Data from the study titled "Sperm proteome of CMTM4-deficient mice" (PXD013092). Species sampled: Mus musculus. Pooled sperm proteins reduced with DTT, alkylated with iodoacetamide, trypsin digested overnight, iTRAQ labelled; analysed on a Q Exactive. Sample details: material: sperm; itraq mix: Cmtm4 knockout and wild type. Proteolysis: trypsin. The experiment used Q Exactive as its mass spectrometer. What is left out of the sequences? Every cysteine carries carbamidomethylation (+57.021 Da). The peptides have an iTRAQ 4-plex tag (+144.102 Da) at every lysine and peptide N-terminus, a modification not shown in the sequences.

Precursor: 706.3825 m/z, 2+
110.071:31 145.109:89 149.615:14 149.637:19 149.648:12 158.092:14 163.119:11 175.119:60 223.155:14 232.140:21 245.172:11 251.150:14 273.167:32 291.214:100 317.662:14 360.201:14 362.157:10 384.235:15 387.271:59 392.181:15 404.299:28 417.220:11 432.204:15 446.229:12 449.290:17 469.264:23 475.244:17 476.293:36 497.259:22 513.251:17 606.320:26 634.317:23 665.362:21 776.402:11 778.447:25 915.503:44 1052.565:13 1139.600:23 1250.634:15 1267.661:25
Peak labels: cleaved tag at 145.109, y1 at 175.119, y3 at 387.271, y7 at 915.503, b1 at 273.167, imm(H) at 110.071, a4 at 606.320, y6 at 778.447, b4 at 634.317, y9 at 1139.600, a3 at 469.264, b3 at 497.259, y5 at 665.362, b7++ at 513.251, internal-SHHI at 475.244, internal-IYD at 392.181, y1-NH3 at 158.092, internal-HI at 251.150, b2 at 360.201, internal-HI-CO at 223.155, y8 at 1052.565, a1 at 245.172, internal-SHH at 362.157
Call: QSHHIYDLVR
Estimated probability: 0.99
Modifications: only the fixed ones
Molecular formula: C60[13C]3H98N19[15N]O17
Error: +1.0 ppm
Intensity explained: 62%
Cleavages seen: 7 of 9
From protein: Solute carrier family 22 member 21 (Slc22a21, Q9WTN6)
Position in protein: 330-339
Observed mass: 1410.750 Da
Peptide ends: one end was not made by the enzyme
Residues whose order the peaks leave open: Y6-D7, L8-V9